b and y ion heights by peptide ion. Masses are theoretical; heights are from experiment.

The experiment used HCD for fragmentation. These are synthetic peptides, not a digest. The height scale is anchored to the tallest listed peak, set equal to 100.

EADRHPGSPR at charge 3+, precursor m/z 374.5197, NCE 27
(175.119, 3) (y1)
(257.143, 100) (y5(2+))
(272.172, 3) (y2)
(305.141, 6) (b5(2+))
(325.672, 1) (y6(2+))
(359.204, 8) (y3)
(403.723, 5) (y7(2+))
(416.225, 40) (y4)
(461.236, 13) (y8(2+))
(472.215, 14) (b4)
(496.755, 16) (y9(2+))
(513.278, 27) (y5)
(609.274, 23) (b5)

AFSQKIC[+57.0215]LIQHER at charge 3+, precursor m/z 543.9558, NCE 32
(175.119, 19) (y1)
(219.113, 26) (b2)
(221.114, 2) (y3(2+))
(304.162, 8) (y2)
(306.145, 4) (b3)
(341.685, 4) (y5(2+))
(418.210, 3) (b7(2+))
(441.220, 32) (y3)
(474.752, 1) (b8(2+))
(478.243, 11) (y7(2+))
(534.785, 19) (y8(2+))
(569.279, 60) (y4)
(598.832, 41) (y9(2+))
(662.861, 8) (y10(2+))
(675.382, 4) (b6)
(682.363, 30) (y5)
(706.377, 100) (y11(2+))
(728.374, 2) (b12(2+))
(779.912, 16) (y12(2+))
(795.447, 16) (y6)
(835.413, 7) (b7)
(948.497, 10) (b8)
(955.478, 41) (y7)
(1061.581, 2) (b9)
(1068.562, 23) (y8)
(1196.657, 7) (y9)

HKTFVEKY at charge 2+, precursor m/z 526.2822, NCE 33
(182.081, 100) (y1)
(266.161, 71) (b2)
(310.176, 71) (y2)
(367.209, 21) (b3)
(435.745, 71) (b7(2+))
(439.219, 29) (y3)
(514.277, 21) (b4)
(538.287, 14) (y4)
(613.346, 43) (b5)
(685.356, 21) (y5)
(742.388, 93) (b6)
(786.403, 50) (y6)
(914.498, 7) (y7)

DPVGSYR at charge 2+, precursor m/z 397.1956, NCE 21
(175.119, 2) (y1)
(213.087, 24) (b2)
(291.156, 8) (y5(2+))
(312.155, 17) (b3)
(338.182, 3) (y2)
(339.682, 35) (y6(2+))
(369.177, 3) (b4)
(425.214, 8) (y3)
(482.236, 100) (y4)
(581.304, 42) (y5)

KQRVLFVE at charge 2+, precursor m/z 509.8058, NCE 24
(148.060, 29) (y1)
(247.129, 17) (y2)
(386.745, 21) (b6(2+))
(436.279, 100) (b7(2+))
(625.414, 12) (b5)
(772.483, 17) (b6)
(871.551, 12) (b7)
(890.509, 12) (y7)

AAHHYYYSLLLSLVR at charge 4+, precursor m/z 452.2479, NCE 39
(143.081, 3) (b2)
(175.119, 54) (y1)
(274.187, 37) (y2)
(280.140, 14) (b3)
(372.167, 13) (b6(2+))
(387.271, 31) (y3)
(417.199, 17) (b4)
(453.698, 6) (b7(2+))
(474.303, 100) (y4)
(497.214, 11) (b8(2+))
(580.263, 29) (b5)
(587.388, 33) (y5)
(700.472, 3) (y6)
(743.326, 34) (b6)
(906.389, 10) (b7)
(993.421, 9) (b8)

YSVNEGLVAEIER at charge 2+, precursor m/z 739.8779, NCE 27
(175.119, 7) (y1)
(251.103, 28) (b2)
(304.162, 11) (y2)
(350.171, 4) (b3)
(417.246, 13) (y3)
(464.214, 9) (b4)
(546.288, 18) (y4)
(593.257, 13) (b5)
(614.830, 9) (y11(2+))
(617.325, 71) (y5)
(650.278, 2) (b6)
(658.346, 1) (y12(2+))
(716.394, 73) (y6)
(763.362, 4) (b7)
(829.478, 21) (y7)
(862.430, 2) (b8)
(886.499, 100) (y8)
(1015.542, 38) (y9)
(1062.510, 1) (b10)
(1129.585, 68) (y10)
(1228.653, 14) (y11)
(1315.685, 8) (y12)

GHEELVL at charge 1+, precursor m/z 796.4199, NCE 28
(195.088, 27) (b2)
(231.170, 1) (y2)
(324.130, 33) (b3)
(453.173, 62) (b4)
(566.257, 100) (b5)
(665.325, 97) (b6)
(739.398, 2) (y6)

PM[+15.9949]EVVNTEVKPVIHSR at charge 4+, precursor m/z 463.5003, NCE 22
(200.109, 20) (y3(2+))
(245.095, 30) (b2)
(262.151, 20) (y2)
(312.531, 20) (y8(3+))
(354.711, 45) (y6(2+))
(355.545, 5) (y9(3+))
(389.228, 50) (y10(3+))
(399.210, 40) (y3)
(418.759, 30) (y7(2+))
(427.242, 35) (y11(3+))
(468.293, 70) (y8(2+))
(473.206, 70) (b4)
(512.294, 5) (y4)
(530.617, 40) (b14(3+))
(532.814, 65) (y9(2+))
(536.302, 10) (y14(3+))
(572.275, 65) (b5)
(583.338, 100) (y10(2+))
(585.314, 10) (y15(3+))
(640.359, 65) (y11(2+))
(670.350, 30) (b12(2+))
(686.318, 35) (b6)
(689.894, 10) (y12(2+))
(708.415, 50) (y6)
(726.892, 10) (b13(2+))
(787.365, 5) (b7)
(916.408, 5) (b8)

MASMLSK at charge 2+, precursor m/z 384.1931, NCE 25
(147.113, 4) (y1)
(203.085, 22) (b2)
(234.145, 19) (y2)
(290.117, 7) (b3)
(347.229, 11) (y3)
(478.269, 6) (y4)
(565.301, 82) (y5)
(636.339, 100) (y6)

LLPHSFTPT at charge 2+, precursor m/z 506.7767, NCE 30
(120.066, 87) (y1)
(217.118, 5) (y2)
(227.175, 100) (b2)
(318.166, 46) (y3)
(324.228, 1) (b3)
(348.197, 5) (b6(2+))
(461.287, 10) (b4)
(465.234, 8) (y4)
(548.319, 9) (b5)
(552.266, 5) (y5)
(689.325, 5) (y6)
(695.388, 45) (b6)
(893.488, 13) (b8)

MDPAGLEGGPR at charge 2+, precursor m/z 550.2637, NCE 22
(247.075, 7) (b2)
(386.215, 2) (y4)
(415.165, 2) (b4)
(427.230, 100) (y9(2+))
(484.743, 4) (y10(2+))
(515.257, 3) (y5)
(585.270, 1) (b6)
(628.341, 1) (y6)
(685.363, 6) (y7)
(756.400, 3) (y8)
(853.453, 11) (y9)
(968.480, 2) (y10)

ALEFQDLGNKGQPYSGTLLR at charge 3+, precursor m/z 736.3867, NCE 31
(175.119, 9) (y1)
(185.128, 49) (b2)
(288.203, 2) (y2)
(314.171, 28) (b3)
(401.287, 2) (y3)
(453.756, 23) (y8(2+))
(461.239, 4) (b4)
(502.335, 3) (y4)
(559.356, 13) (y5)
(587.299, 1) (b11(2+))
(589.298, 1) (b5)
(610.343, 6) (y11(2+))
(646.388, 38) (y6)
(651.328, 3) (b12(2+))
(667.365, 3) (y12(2+))
(695.875, 19) (y13(2+))
(704.325, 4) (b6)
(752.418, 17) (y14(2+))
(809.452, 16) (y7)
(809.931, 29) (y15(2+))
(817.409, 1) (b7)
(873.960, 18) (y16(2+))
(906.504, 100) (y8)
(947.495, 28) (y17(2+))
(988.473, 6) (b9)
(1012.016, 21) (y18(2+))
(1034.563, 7) (y9)
(1091.584, 22) (y10)
(1173.590, 3) (b11)
(1219.679, 3) (y11)
(1301.648, 6) (b12)
(1390.744, 1) (y13)

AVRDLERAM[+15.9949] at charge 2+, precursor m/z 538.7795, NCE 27
(166.053, 100) (y1)
(171.113, 14) (b2)
(237.090, 10) (y2)
(327.214, 16) (b3)
(393.191, 16) (y3)
(420.738, 29) (b7(2+))
(442.241, 33) (b4)
(456.257, 21) (b8(2+))
(555.325, 11) (b5)
(635.318, 27) (y5)
(684.367, 22) (b6)
(750.345, 23) (y6)